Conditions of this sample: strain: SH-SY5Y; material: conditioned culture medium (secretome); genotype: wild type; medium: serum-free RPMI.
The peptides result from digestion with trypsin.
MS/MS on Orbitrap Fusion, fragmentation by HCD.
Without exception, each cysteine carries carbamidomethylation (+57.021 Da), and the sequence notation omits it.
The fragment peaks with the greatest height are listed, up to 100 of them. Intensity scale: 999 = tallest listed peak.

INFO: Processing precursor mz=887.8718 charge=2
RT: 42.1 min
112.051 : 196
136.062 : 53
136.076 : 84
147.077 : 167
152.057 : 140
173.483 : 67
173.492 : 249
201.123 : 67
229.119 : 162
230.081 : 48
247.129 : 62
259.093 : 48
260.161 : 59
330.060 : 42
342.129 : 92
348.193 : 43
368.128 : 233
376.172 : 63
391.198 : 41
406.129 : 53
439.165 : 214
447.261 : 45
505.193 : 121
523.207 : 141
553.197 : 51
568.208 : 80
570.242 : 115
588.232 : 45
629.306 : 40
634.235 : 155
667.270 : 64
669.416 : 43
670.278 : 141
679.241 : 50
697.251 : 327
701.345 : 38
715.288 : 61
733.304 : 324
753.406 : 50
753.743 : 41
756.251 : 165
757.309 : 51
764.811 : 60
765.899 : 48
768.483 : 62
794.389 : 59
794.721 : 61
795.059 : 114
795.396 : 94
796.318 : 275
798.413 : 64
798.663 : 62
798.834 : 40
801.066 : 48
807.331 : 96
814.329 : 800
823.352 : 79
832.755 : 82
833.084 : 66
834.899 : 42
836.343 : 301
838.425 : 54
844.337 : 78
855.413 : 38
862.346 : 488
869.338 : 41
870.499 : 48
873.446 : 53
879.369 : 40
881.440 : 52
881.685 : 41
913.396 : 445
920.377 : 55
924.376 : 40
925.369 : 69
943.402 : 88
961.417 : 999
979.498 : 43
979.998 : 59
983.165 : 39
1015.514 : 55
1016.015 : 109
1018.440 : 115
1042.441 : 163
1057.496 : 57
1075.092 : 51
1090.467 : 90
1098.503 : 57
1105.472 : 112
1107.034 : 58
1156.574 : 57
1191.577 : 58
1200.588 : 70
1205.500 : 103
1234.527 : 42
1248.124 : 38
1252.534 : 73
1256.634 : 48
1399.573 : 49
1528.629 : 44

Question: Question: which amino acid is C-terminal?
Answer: Valine, V.

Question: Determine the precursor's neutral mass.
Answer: Computed: 1773.729 Da. Method: (m/z − 1.00728) × 2.

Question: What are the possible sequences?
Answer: EVPDEYEVGSFM[Oxidation]EEV
Confidence: 99%

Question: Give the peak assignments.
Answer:
imm. Y 136.08
a2 201.12
b2 229.12
y2 247.13
internal EE 259.09
internal PDE 342.13
y3 376.17
internal VGSF 391.20
internal M[Oxidation]EE 406.13
internal GSFM[Oxidation] 439.17
y4-H2O 505.19
y4 523.21
internal FM[Oxidation]EE 553.20
b5 570.24
internal PDEYE 634.24
y5 670.28
b6-H2O 715.29
b6 733.30
y6 757.31
y7-H2O 796.32
y7 814.33
b7-H2O 844.34
b7 862.35
y8 913.40
b8-H2O 943.40
b8 961.42
b9 1018.44
y9 1042.44
b10 1105.47
y10 1205.50
b11-H2O 1234.53
b11 1252.53
b12 1399.57
b13 1528.63